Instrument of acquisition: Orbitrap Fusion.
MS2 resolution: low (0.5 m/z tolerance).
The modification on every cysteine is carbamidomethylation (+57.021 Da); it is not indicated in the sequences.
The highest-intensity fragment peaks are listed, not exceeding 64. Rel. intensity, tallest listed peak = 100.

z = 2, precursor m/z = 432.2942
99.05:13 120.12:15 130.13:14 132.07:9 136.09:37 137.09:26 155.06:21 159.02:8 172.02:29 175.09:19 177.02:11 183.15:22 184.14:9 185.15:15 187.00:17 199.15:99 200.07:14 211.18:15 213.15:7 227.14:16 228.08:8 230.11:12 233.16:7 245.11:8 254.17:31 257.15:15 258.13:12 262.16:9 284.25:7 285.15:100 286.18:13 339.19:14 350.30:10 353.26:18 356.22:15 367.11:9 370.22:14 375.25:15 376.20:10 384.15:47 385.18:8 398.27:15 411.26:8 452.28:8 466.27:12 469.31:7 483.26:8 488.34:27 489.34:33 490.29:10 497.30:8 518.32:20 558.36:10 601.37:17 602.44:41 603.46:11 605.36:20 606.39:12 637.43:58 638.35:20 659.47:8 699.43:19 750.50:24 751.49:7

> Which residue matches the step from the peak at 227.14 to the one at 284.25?
The peaks are 57.11 apart, matching glycine (G) with residue mass 57.02.

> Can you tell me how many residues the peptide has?
Residue count: 8.

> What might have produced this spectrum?
LLGNLVVK(+8) (prob. 99%)

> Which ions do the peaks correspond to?
y1 155.06
y2 254.17
y3 353.26
y4 466.27
y6 637.43
y7 750.50
b2 227.14
b3 284.25
b4 398.27
a2 199.15
a5 483.26
y6 M+1 638.35
y7 M+1 751.49

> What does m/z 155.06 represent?
The signal at m/z 155.06 corresponds to y1, namely the last residue (K), charge 1+.

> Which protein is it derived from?
Telomere length regulation protein TEL2 homolog (TELO2, Q9Y4R8), residues 284 to 291.